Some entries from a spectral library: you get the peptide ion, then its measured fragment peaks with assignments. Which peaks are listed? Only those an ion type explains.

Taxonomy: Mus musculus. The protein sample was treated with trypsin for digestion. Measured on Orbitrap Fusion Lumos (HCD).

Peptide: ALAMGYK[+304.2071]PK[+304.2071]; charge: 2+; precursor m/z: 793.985
157.134   137 [a2]; 185.128   148 [b2]; 256.166   130 [b3]; 305.215   351 [whole tag]; 444.230   34 [b5]; 451.321   238 [y1];
530.363   73 [y2-H2O]; 548.374   1000 [y2]; 572.374   60 [y4++]; 600.885   78 [y5++]; 653.395   90 [internal GYK[+304.2071]]; 666.405   90 [y6++];
701.923   81 [y7++]; 784.435   75 [internal MGYK[+304.2071]]; 980.677   50 [y3]; 1011.595   83 [a7]; 1039.596   324 [b7]; 1200.765   84 [y5]
Match probability: 0.99

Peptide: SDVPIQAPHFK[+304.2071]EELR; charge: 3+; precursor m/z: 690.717
101.071   42 [immonium Q]; 110.071   46 [immonium H]; 175.071   78 [a2]; 175.119   145 [y1]; 183.149   454 [internal PI-CO]; 197.128   28 [internal VP];
200.103   39 [internal QA]; 203.066   222 [b2]; 211.144   179 [internal PI]; 235.119   41 [internal PH]; 242.150   43 [internal IQ]; 288.203   173 [y2];
302.134   55 [b3]; 305.215   126 [whole tag]; 339.203   287 [internal PIQ]; 399.190   45 [b4]; 410.240   112 [internal PIQA]; 417.246   33 [y3];
489.800   31 [y5++]; 546.292   32 [y4]; 563.334   77 [y6++]; 590.340   78 [y12+++]; 631.864   143 [y7++]; 671.878   31 [y8-NH3++];
680.390   1000 [y8++]; 706.904   36 [y9-H2O++]; 715.909   429 [y9++]; 770.932   95 [y10-H2O++]; 771.426   301 [y10-NH3++]; 779.938   347 [y10++];
836.480   166 [y11++]; 876.495   31 [y12-NH3++]; 885.006   434 [y12++]; 978.589   41 [y5]; 1072.575   32 [internal PHFK[+304.2071]EE]; 1125.661   56 [y6];
1262.717   32 [y7]; 1359.772   190 [y8]; 1430.810   46 [y9]; 1558.870   24 [y10]
Match probability: 0.99

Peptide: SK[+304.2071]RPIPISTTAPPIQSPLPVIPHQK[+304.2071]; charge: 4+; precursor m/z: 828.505
110.071   28 [immonium H]; 169.134   130 [internal PV-CO]; 183.150   90 [internal PI-CO]; 185.092   23 [internal SP]; 197.129   171 [internal PV]; 198.088   35 [internal QS-H2O];
207.124   26 [internal PH-CO]; 211.144   58 [internal PI]; 216.098   37 [internal QS]; 235.119   184 [internal PH]; 298.176   30 [internal PIS]; 305.215   44 [whole tag];
308.198   139 [internal PIP]; 310.213   68 [internal LPV]; 339.203   32 [internal PIQ]; 358.723   194 [y3++]; 363.178   35 [internal PHQ]; 398.737   32 [y4-NH3++];
407.247   342 [y4++]; 436.256   185 [internal PPIQ]; 451.321   277 [y1]; 463.791   30 [y5++]; 518.650   38 [b12+++]; 523.289   119 [internal PPIQS];
551.003   59 [b13+++]; 561.367   38 [y2-H2O]; 561.852   73 [y7++]; 562.356   121 [y2-NH3]; 579.380   314 [y2]; 642.901   38 [b9++];
660.394   47 [b16+++]; 684.422   106 [b10-H2O++]; 693.427   226 [b10++]; 716.440   162 [y3]; 719.940   88 [b11-H2O++]; 728.945   1000 [b11++];
777.474   174 [b12++]; 796.466   35 [y4-NH3]; 813.492   950 [y4]; 826.002   80 [b13++]; 882.540   314 [b14++]; 886.580   35 [b5];
926.577   74 [y5]; 928.061   41 [y14++]; 946.570   176 [b15++]; 947.071   264 [b15++ 13C]; 981.082   172 [b16-H2O++]; 990.085   141 [b16++];
990.588   207 [b16++ 13C]; 1038.610   26 [b17++]; 1095.155   102 [b18++]; 1122.698   162 [y7]; 1332.829   38 [y9]; 1385.845   43 [b10];
1428.891   115 [a11]; 1456.884   238 [b11]
Match probability: 0.99